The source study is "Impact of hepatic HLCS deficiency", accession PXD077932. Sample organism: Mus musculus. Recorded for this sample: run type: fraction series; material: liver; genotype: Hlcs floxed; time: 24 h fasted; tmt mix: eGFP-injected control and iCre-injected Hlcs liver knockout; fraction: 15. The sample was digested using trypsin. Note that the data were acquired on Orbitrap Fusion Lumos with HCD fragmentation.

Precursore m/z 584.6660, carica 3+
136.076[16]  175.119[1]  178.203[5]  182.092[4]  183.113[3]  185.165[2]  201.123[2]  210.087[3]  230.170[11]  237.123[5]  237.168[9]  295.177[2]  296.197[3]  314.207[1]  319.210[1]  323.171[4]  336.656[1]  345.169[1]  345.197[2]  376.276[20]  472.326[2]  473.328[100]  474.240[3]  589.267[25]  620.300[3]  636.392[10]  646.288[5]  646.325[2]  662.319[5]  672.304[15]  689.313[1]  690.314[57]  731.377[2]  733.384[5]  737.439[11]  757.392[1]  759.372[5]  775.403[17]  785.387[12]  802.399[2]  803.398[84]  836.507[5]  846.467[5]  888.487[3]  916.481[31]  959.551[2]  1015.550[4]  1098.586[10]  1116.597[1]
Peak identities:
136.076: immonium Y
183.113: internal VT-H2O
201.123: internal VT
230.170: cleaved tag
237.168: y2²⁺
296.197: internal IVT-H2O
314.207: internal IVT
345.197: b1
376.276: y1
473.328: y2
474.240: b2
589.267: b3
636.392: y3
662.319: a4
672.304: b4-H2O
690.314: b4
737.439: y4
775.403: a5
785.387: b5-H2O
803.398: b5
836.507: y5
888.487: a6
916.481: b6
1015.550: b7
1098.586: b8-H2O
1116.597: b8
Proposed peptide: [+229.1629]-DEDTIIVTYPK[+229.1629]
Est. probability: 99%
Other candidates: nothing close
PTMs: a TMT 6/10/11-plex tag on the N-terminus and a TMT 6/10/11-plex tag on K11; Elemental formula: C74[13C]8H132N14[15N]2O25; Calculated monoisotopic mass: 1750.9759 Da; Error: +0.2 ppm; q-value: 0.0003; Order not shown by the fragments: none